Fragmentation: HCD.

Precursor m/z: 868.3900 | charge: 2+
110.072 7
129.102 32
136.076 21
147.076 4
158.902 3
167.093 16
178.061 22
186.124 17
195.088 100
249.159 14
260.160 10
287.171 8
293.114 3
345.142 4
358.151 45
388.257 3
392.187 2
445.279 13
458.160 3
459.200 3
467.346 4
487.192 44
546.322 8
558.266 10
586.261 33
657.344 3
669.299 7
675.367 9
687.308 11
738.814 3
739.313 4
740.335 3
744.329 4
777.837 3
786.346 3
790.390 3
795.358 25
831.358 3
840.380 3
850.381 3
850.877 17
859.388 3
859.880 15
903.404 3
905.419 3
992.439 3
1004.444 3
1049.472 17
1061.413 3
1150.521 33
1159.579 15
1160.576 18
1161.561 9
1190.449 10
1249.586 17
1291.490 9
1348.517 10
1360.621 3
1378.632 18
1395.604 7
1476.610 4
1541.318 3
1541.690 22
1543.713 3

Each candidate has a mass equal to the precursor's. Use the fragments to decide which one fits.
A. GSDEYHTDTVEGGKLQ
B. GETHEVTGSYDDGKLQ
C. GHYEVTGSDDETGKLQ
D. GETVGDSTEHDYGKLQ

Choice C, GHYEVTGSDDETGKLQ. Totals of matched b and y ions: 9 for A, 9 for B, 28 for C and 9 for D.

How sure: 99%
Peak assignments: 110.07: imm H | 136.08: imm Y | 147.08: y1 | 167.09: a2 | 186.12: internal GK | 195.09: b2 | 260.16: y2 | 287.17: internal TGK | 293.11: internal YE | 358.15: b3 | 388.26: y3 | 445.28: y4 | 459.20: a4 | 487.19: b4 | 546.32: y5 | 558.27: a5 | 586.26: b5 | 669.30: b6-H2O | 675.37: y6 | 687.31: b6 | 738.81: b14²⁺ | 739.31: b14²⁺ iso1 | 744.33: b7 | 786.35: b15-H2O²⁺ | 790.39: y7 | 795.36: b15²⁺ | 831.36: b8 | 859.39: prec-H2O²⁺ | 859.88: prec-NH3²⁺ | 905.42: y8 | 992.44: y9 | 1049.47: y10 | 1061.41: b10 | 1150.52: y11 | 1190.45: b11 | 1249.59: y12 | 1291.49: b12 | 1348.52: b13 | 1360.62: y13-H2O | 1378.63: y13 | 1476.61: b14 | 1541.69: y14